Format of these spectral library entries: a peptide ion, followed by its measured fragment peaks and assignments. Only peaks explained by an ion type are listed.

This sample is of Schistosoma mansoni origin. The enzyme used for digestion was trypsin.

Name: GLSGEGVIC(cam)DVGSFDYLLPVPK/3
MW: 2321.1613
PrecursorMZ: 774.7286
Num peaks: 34
169.132 15 internal-PV-CO
171.113 4 b2+
183.149 3 internal-LP-CO
187.072 3 internal-GE
197.129 12 internal-PV
201.123 3 internal-LS
211.144 4 internal-LP
226.156 12 y2-H2O+
244.165 100 y2+
249.159 2 internal-YL-CO
251.103 3 internal-DY-CO
263.103 5 internal-FD
274.104 4 internal-SGE
274.121 3 internal-IC(cam)
276.065 15 internal-C(cam)D
277.155 3 internal-YL
279.098 4 internal-DY
310.214 4 internal-LPV
375.133 4 internal-C(cam)DV
389.149 9 internal-IC(cam)D
392.181 4 internal-DYL
440.287 63 y4+
444.206 2 b5+
488.218 5 internal-VIC(cam)D
553.372 31 y5+
582.289 16 b7-H2O+
600.299 9 b7+
666.455 13 y6+
695.371 4 b8-H2O+
713.385 5 b8+
829.516 14 y7+
944.548 16 y8+
988.444 4 b10+
1235.665 30 y11+
Estimated confidence: 99%